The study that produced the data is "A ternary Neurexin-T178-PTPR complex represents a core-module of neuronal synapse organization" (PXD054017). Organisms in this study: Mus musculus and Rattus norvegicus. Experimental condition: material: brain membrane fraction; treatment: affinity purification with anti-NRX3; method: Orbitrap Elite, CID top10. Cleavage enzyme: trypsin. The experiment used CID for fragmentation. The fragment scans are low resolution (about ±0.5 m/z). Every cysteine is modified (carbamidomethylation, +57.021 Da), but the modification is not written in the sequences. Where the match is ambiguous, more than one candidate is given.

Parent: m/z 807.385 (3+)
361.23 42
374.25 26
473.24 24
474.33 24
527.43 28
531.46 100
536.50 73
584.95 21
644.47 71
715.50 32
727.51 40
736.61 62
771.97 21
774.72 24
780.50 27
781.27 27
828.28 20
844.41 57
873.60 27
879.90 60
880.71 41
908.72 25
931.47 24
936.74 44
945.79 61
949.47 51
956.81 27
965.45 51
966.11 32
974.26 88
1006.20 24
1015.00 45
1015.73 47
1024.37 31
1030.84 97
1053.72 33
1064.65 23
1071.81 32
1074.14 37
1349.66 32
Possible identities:
1) CLVVCDSN[Deamidated]PTSDPTGTALGISVR	70%
Assigned peaks: 361.23 -> y(3), 474.33 -> y(4), 531.46 -> y(5), 644.47 -> y(6), 715.50 -> y(7), 873.60 -> y(9), 1071.81 -> y(11), 536.50 -> y(11)++, 736.61 -> y(15)++, 1024.37 -> y(20)++, 374.25 -> b(6)++, 949.47 -> b(8), 1349.66 -> b(12), 774.72 -> b(14)++, 945.79 -> b(18)++, 974.26 -> b(19)++, 1030.84 -> b(20)++, 527.43 -> y(11)-H2O++, 584.95 -> y(12)-H2O++, 931.47 -> b(8)-H2O, 844.41 -> b(16)-H2O++, 879.90 -> b(17)-H2O++, 936.74 -> b(18)-H2O++, 1074.14 -> y(21)++ or b(21)++